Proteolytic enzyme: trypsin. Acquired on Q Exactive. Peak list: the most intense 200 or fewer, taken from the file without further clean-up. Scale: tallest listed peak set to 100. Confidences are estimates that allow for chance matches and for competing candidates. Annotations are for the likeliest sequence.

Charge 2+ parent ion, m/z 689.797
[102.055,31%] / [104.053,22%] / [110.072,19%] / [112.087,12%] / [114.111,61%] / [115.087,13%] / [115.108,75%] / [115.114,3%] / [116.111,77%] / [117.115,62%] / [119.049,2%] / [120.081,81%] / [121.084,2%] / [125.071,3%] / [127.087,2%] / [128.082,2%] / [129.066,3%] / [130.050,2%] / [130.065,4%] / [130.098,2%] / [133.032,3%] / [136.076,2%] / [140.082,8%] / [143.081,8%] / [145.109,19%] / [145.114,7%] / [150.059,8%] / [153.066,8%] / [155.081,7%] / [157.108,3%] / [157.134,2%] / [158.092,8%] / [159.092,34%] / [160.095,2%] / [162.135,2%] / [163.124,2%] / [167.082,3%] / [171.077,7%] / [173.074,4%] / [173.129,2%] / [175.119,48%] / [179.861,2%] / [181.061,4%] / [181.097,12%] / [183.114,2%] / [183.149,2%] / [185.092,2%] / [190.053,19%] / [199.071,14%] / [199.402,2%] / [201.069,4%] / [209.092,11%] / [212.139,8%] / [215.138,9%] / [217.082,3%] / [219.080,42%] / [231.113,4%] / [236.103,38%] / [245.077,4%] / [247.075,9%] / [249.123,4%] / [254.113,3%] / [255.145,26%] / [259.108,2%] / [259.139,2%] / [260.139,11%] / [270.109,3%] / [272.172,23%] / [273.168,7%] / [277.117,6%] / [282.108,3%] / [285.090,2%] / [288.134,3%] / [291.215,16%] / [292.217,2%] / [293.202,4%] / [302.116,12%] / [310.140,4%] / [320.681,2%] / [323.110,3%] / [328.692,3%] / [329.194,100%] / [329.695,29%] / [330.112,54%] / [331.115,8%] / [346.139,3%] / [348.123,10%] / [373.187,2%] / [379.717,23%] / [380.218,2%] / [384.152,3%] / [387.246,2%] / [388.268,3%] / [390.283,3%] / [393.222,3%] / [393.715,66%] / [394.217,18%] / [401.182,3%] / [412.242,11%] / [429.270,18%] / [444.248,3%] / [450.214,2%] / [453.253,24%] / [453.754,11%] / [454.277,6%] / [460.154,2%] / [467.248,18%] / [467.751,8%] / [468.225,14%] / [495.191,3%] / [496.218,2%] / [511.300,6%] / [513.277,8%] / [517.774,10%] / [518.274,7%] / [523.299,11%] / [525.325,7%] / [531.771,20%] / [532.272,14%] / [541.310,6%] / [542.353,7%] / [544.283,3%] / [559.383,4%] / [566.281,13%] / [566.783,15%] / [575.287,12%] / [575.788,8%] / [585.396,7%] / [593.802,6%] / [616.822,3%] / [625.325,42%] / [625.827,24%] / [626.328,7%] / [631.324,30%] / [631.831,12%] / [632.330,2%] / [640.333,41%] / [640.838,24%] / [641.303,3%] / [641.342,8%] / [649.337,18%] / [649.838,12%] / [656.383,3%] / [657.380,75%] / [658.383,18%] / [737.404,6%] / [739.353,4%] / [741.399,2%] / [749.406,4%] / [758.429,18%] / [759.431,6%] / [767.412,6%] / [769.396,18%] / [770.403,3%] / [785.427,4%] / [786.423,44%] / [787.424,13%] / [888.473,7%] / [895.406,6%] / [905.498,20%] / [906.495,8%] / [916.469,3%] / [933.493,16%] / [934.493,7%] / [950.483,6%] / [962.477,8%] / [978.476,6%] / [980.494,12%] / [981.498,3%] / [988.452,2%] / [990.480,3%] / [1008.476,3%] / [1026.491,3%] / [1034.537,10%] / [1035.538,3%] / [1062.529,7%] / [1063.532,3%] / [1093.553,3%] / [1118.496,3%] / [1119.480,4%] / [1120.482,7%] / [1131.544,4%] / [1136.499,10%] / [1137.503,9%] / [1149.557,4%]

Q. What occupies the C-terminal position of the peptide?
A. Methionine, symbol M.

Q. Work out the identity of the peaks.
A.
- y1, 150.059
- b1, 273.168
- b2, 429.270
- b3, 542.353
- b4, 657.380
- b4^2+, 329.194
- b5, 786.423
- b5^2+, 393.715
- b6, 933.493
- b6^2+, 467.248
- b7, 1062.529
- b7^2+, 531.771
- y2-98, 219.080
- y3-98, 348.123
- y4-98, 495.191
- b2-17, 412.242
- b3-17, 525.325
- b4-17^2+, 320.681
- b5-17, 769.396
- b6-17, 916.469
- b8-98^2+, 566.281
- a5, 758.429
- a6, 905.498
- a7, 1034.537
- imm E, 102.055
- imm M, 104.053
- imm R-17, 112.087
- imm F, 120.081
- whole tag, 145.109
- tag reporter, 114.111
- tag reporter, 115.108
- tag reporter, 115.114
- tag reporter, 116.111
- tag reporter, 117.115
- imm F isotope, 121.084
- b4^2+ isotope, 329.695
- b5^2+ isotope, 394.217
- b6^2+ isotope, 467.751
- b7^2+ isotope, 532.272
- b8-98^2+ isotope, 566.783
- b4 isotope, 658.383
- a5 isotope, 759.431
- b5-17 isotope, 770.403
- b5 isotope, 787.424
- a6 isotope, 906.495
- b6 isotope, 934.493
- a7 isotope, 1035.538
- b7 isotope, 1063.532

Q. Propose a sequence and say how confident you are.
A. [iTRAQ4plex]-QRIDEFES[Phospho]M, probability 99%

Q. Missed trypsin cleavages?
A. 1 skipped, after R2.

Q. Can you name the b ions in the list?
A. b1, b2, b3, b4, b5, b6 and b7.

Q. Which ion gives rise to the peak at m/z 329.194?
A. The peak at m/z 329.194 is assigned to b4^2+, which represents the first 4 residues (QRID), charge 2+.